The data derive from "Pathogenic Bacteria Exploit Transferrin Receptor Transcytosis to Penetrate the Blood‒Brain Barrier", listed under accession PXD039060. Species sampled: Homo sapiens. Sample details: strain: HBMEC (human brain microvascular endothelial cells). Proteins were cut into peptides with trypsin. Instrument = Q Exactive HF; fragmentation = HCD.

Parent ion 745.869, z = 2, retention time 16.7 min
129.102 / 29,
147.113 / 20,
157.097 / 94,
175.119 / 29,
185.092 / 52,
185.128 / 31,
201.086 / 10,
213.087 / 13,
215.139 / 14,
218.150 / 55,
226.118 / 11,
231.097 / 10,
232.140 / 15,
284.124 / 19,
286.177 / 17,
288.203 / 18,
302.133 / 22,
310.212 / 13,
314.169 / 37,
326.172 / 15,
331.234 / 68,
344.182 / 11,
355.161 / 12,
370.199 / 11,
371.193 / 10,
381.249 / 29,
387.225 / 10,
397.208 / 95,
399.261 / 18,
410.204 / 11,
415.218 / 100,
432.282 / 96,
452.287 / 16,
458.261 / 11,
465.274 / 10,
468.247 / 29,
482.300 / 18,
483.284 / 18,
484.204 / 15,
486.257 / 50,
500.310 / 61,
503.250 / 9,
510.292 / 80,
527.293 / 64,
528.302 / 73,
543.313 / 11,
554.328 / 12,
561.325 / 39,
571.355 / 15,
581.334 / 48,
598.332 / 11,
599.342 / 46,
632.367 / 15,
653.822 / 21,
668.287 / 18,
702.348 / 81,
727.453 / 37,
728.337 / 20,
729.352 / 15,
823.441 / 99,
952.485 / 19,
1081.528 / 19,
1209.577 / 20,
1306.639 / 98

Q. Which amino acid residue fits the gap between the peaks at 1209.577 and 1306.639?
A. Between the peaks lies a gap of 97.062, matching proline (P), for which the residue mass is 97.053.

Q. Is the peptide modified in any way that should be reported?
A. No modification to report.

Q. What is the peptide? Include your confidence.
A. SPPGAEEPQAPPASR
Match confidence: 0.99
Other contenders: nothing close

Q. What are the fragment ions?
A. 823.441 = y8, 1306.639 = y13, 157.097 = a2, 702.348 = y14(2+), 527.293 = y5, 185.092 = b2, 175.119 = y1, 653.822 = y13(2+), 1209.577 = y12, 1081.528 = y10, 952.485 = y9, 668.287 = b7, 484.204 = internal-EEPQ, 355.161 = internal-EPQ, 410.204 = b5, 598.332 = y6, 226.118 = internal-PGA

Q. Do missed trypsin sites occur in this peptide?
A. It has none.